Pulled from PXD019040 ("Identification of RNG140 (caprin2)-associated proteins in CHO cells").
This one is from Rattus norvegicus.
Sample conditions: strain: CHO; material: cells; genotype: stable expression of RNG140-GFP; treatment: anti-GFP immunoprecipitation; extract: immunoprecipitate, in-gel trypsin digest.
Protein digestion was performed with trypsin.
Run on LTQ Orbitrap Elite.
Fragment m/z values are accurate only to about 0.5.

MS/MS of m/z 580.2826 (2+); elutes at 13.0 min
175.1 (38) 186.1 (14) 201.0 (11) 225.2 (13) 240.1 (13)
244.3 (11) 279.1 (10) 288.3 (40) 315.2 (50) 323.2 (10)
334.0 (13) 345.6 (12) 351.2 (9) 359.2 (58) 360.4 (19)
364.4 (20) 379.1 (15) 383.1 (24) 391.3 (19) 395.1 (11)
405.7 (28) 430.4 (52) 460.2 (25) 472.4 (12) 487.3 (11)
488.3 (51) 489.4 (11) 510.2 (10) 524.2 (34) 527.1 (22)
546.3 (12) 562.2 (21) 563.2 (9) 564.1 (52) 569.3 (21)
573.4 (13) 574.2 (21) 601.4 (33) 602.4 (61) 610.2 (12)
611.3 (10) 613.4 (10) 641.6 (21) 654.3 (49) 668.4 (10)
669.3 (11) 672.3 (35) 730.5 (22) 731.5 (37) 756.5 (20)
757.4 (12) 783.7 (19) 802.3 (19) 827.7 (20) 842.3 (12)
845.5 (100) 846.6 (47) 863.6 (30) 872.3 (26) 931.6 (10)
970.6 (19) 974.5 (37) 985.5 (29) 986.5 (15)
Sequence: GGAEDELQ[+0.9840]ALR (prob. 0.98)
Modifications: deamidation on Q8
Calculated monoisotopic mass: 1158.5517 Da
Precursor error: -0.9 ppm
Bond coverage: 8 of 10
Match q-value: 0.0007
Source protein: Plectin (Plec, P30427)
Location: 1609-1619
Species: Rattus norvegicus
Measured neutral mass: 1158.551 Da
Ions assigned:
845.5,y7
359.2,y3
488.3,y4
315.2,b4
654.3,b7-18
846.6,y7+i
288.3,y2
175.1,y1
974.5,y8
672.3,b7
601.4,y5
985.5,b10
872.3,b9
730.5,y6
360.4,y3+i
986.5,b10+i
186.1,b3
489.4,y4+i